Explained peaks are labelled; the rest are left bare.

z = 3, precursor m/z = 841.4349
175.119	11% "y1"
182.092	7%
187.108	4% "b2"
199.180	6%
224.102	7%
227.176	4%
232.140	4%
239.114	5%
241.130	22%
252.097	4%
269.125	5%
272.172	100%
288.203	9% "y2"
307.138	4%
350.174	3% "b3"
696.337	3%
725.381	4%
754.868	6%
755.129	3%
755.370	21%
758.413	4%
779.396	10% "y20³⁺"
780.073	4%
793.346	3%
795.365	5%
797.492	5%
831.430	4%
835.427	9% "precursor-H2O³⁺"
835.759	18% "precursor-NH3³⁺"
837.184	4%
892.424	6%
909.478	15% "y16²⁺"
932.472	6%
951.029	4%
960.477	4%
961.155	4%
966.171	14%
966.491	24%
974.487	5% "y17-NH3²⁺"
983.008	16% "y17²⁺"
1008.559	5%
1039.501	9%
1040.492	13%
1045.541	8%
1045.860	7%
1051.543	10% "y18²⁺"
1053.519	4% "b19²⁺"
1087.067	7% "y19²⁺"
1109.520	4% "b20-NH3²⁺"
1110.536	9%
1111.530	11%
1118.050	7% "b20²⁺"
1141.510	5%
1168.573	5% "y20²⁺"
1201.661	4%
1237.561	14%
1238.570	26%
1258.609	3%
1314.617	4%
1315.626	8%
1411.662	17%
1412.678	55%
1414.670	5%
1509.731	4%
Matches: {"SVYAHFPINVVIQENGSLVEIR plus a potassium ion in place of a proton (+37.956 Da), site not determined": "very weak"}
Observed mass: 2521.283 Da

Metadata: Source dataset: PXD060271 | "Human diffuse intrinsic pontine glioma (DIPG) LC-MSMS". Species sampled: Homo sapiens. Protein digestion was performed with trypsin. How were the spectra acquired? On Q Exactive HF, using HCD.